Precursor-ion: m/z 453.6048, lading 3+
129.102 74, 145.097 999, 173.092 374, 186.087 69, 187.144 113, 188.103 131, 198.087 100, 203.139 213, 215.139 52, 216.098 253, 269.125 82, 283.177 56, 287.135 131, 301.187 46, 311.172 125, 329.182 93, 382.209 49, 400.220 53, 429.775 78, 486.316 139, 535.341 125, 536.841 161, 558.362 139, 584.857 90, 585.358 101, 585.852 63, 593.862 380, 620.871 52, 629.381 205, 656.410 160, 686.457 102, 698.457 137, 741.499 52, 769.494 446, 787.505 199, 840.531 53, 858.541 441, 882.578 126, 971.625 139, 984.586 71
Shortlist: {"TANTIATKGKGILA": 0.99}
Theoretical neutral mass: 1357.7929 Da; Explained intensity: 87%; Bonds covered: 9 of 13; Protein: Fructose-bisphosphate aldolase (PHYPA_023284, A0A2K1J1I1); Protein positions: 53-66; Protein's organism: Physcomitrium patens; Observed mass: 1357.793 Da
Annotation: 203.139 (y2) | 558.362 (y6) | 686.457 (y7) | 787.505 (y8) | 858.541 (y9) | 429.775 (y9++) | 971.625 (y10) | 486.316 (y10++) | 536.841 (y11++) | 593.862 (y12++) | 629.381 (y13++) | 173.092 (b2) | 287.135 (b3) | 769.494 (y8-H2O) | 840.531 (y9-H2O) | 584.857 (y12-H2O++) | 620.871 (y13-NH3++) | 269.125 (b3-H2O) | 145.097 (a2) | 186.087 (internal AN) | 187.144 (internal TI-CO) | 188.103 (internal NT-CO) | 198.087 (internal NT-H2O) | 215.139 (internal TI) | 216.098 (internal NT) | 283.177 (internal ATK-H2O) | 301.187 (internal ATK) | 311.172 (internal NTI-H2O) | 329.182 (internal NTI) | 400.220 (internal ANTI) | 585.358 (y12-H2O++ iso1)

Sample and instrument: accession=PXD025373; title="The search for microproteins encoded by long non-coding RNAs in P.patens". In terms of species, the sample is from Physcomitrium patens. Conditions of this sample: material: gametophore; extract: endogenous peptides. Sample preparation did not include digestion with a protease. How were the spectra acquired? On Q Exactive HF, using HCD.